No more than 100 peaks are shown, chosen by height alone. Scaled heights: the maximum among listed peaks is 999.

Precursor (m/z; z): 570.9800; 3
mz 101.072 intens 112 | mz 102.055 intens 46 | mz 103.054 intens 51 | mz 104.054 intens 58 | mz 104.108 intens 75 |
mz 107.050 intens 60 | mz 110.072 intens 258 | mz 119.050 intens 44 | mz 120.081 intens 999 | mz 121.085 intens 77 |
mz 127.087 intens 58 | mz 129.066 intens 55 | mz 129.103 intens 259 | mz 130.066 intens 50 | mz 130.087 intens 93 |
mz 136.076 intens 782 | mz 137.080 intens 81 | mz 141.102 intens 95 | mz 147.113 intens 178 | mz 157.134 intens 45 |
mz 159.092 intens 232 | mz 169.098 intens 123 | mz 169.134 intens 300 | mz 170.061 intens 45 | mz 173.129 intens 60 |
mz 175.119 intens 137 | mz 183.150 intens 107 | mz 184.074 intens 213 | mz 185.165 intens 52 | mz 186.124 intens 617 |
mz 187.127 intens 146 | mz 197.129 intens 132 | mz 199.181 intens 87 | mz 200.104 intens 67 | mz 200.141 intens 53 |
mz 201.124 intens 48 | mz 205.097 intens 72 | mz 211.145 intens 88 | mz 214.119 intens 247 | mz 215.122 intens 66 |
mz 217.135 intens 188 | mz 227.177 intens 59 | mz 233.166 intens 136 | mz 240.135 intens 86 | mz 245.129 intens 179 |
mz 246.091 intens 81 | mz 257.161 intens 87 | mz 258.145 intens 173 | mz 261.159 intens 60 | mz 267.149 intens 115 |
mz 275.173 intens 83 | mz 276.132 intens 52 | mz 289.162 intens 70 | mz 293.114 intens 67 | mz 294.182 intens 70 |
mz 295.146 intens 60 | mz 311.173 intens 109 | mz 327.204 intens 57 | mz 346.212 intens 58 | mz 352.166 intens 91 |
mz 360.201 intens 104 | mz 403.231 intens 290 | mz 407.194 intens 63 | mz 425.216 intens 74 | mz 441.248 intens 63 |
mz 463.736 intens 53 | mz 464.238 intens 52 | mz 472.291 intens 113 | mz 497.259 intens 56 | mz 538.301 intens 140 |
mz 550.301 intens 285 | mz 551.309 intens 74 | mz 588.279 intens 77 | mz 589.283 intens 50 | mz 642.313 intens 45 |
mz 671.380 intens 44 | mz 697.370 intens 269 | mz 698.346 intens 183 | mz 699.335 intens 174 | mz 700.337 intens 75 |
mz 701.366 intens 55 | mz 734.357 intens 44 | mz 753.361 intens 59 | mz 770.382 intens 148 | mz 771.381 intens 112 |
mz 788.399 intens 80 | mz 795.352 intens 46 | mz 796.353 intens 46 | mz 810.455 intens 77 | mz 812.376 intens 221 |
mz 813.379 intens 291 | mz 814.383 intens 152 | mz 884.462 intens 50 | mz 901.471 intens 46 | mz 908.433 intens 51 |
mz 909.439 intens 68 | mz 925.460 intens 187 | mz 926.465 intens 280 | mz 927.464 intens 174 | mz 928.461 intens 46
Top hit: IPVNNYSLLFFGAQK [confident, 99%]
Modified residues: none
Chemical formula: C82H123N19O21
Cleavages seen: 11 of 14
From protein: phosphoserine transaminase (ser-7, Q7RWH9)
Species: Neurospora crassa
Measured neutral mass: 1709.918 Da
Order taken from the database: I1-P2, V3-N5
Fragment annotation: 101.07 Q immonium; 120.08 F immonium; 121.09 F immonium iso1; 129.10 y1-H2O; 130.09 y1-NH3; 136.08 Y immonium; 137.08 Y immonium iso1; 147.11 y1; 183.15 a2; 211.15 b2; 257.16 y2-H2O; 258.15 y2-NH3; 275.17 y2; 311.17 internal-PVN; 346.21 y3; 352.17 internal-FFG; 403.23 y4; 425.22 internal-PVNN; 538.30 b5; 550.30 y5; 551.31 y5 iso1; 588.28 internal-PVNNY; 589.28 internal-PVNNY iso1; 697.37 y6; 701.37 b6; 770.38 b7-H2O; 771.38 b7-H2O iso1; 788.40 b7; 810.46 y7; 884.46 b8-NH3

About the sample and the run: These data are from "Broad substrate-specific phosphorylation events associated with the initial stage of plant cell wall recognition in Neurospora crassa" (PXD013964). Species sampled: Neurospora crassa. Conditions of this sample: strain: FGSC 2489; genotype: wild type; medium: Vogel's salts, pre-grown on 2% sucrose; treatment: cellobiose; dose: 0.5%; time: 2 minute. enzyme=trypsin. Analysis was carried out on Q Exactive.